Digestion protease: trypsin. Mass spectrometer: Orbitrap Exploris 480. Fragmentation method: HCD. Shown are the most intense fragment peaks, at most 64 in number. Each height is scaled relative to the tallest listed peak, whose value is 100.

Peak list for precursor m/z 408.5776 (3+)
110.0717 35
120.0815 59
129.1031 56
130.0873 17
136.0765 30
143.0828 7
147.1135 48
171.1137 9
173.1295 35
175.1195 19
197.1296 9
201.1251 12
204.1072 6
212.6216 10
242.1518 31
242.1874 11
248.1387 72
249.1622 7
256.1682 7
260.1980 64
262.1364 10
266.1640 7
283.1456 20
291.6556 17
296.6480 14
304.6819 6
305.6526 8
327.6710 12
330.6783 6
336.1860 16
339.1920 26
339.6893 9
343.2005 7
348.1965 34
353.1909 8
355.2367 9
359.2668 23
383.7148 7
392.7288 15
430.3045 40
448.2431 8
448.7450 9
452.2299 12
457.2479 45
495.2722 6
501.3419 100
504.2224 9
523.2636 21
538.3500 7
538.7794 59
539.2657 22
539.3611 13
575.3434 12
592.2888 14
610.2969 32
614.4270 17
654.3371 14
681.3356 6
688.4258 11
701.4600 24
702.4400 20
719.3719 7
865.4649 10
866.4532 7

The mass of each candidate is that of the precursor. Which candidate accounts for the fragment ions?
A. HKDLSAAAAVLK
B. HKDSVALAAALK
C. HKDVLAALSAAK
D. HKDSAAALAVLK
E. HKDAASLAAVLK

The answer is E.

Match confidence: high
What each peak is: 110.0717 = imm(H), 129.1031 = y(1)-H2O, 130.0873 = y(1)-NH3, 147.1135 = y(1), 242.1518 = internal-AAV, 242.1874 = y(2)-H2O, 256.1682 = internal-LAA, 260.1980 = y(2), 262.1364 = b(5)^2, 266.1640 = b(2), 296.6480 = b(6)-H2O^2, 305.6526 = b(6)^2, 343.2005 = internal-AASL, 353.1909 = a(3), 355.2367 = internal-LAAV, 359.2668 = y(3), 430.3045 = y(4), 452.2299 = b(4), 495.2722 = a(5), 501.3419 = y(5), 523.2636 = b(5), 592.2888 = b(6)-H2O, 610.2969 = b(6), 614.4270 = y(6), 701.4600 = y(7), 865.4649 = b(9)